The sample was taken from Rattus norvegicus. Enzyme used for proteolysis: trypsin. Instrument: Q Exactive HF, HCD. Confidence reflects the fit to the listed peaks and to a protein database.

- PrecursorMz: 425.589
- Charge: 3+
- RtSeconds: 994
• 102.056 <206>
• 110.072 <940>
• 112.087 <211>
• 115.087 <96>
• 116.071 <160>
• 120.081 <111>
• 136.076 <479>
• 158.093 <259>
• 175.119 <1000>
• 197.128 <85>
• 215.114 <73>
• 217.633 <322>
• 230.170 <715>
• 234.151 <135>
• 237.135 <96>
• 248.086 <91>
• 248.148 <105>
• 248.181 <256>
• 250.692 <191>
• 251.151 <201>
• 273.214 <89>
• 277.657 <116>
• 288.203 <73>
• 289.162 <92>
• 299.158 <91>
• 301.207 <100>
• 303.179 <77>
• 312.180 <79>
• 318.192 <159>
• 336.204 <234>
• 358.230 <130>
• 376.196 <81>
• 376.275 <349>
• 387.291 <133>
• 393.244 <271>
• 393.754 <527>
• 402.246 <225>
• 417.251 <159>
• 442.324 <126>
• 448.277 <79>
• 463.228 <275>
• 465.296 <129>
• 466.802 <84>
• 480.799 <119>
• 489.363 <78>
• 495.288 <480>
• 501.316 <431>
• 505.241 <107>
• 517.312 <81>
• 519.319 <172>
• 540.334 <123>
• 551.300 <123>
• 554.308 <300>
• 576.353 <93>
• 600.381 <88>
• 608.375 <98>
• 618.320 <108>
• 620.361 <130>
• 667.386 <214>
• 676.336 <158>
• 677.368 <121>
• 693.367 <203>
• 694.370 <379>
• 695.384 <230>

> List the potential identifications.
1. [TMT6plex]-QHIIHLER	0.98

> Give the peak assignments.
E immonium at 102.056; H immonium at 110.072; R-NH3 immonium at 112.087; y1-NH3 at 158.093; y1 at 175.119; whole tag at 230.170; b2++ at 248.148; y4++ at 277.657; b1 at 358.230; y3 at 417.251; b2 at 495.288; y4 at 554.308; b3 at 608.375; y5 at 667.386

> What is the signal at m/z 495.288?
m/z 495.288 is assigned as b2, that is, the first 2 residues (QH), charge 1+.

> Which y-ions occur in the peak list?
y1, y3, y4 and y5.